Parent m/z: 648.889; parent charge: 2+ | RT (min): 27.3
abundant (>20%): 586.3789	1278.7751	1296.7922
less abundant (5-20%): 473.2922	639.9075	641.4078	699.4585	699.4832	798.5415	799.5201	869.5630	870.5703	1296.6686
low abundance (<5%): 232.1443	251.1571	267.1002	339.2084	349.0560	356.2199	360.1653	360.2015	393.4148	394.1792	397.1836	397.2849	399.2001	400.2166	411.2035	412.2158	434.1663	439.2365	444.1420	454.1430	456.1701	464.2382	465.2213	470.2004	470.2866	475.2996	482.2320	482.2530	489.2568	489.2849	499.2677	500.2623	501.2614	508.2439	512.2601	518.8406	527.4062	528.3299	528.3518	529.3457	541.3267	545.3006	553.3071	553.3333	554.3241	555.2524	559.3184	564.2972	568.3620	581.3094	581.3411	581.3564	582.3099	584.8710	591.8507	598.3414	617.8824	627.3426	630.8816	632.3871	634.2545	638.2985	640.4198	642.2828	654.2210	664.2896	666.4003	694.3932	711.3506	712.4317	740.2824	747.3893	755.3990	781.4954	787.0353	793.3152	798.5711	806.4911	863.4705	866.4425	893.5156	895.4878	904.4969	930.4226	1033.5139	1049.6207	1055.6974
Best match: QNK[+57.0215]AVILLQGR (very low); or [+57.0215]-QNKAVILLQGR (very low)
The fragments leave the site open.
Peak identities under the best match: p at 1296.79, y5 at 586.38, y6 at 699.46, y4 at 473.29, y7 at 798.54, y8 at 869.56, b5-NH3 at 581.31, b6-NH3 at 694.39, b5 at 598.34, b6^2 at 356.22, b7-H2O at 806.49, y10^2 at 584.87, y2 at 232.14, y3 at 360.20, y7-NH3 at 781.50, b4 at 499.27, b3-NH3 at 411.20, b10-NH3^2 at 553.33, b4-NH3 at 482.23

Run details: Taxon: Arabidopsis thaliana. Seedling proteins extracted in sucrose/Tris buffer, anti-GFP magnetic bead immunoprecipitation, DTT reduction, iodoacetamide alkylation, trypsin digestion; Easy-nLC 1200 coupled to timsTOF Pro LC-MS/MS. Recorded for this sample: material: seedlings; time: 10 days; extract: anti-GFP immunoprecipitation. Protease: trypsin. The fragmentation method was CID, and the measurements were made on timsTOF Pro.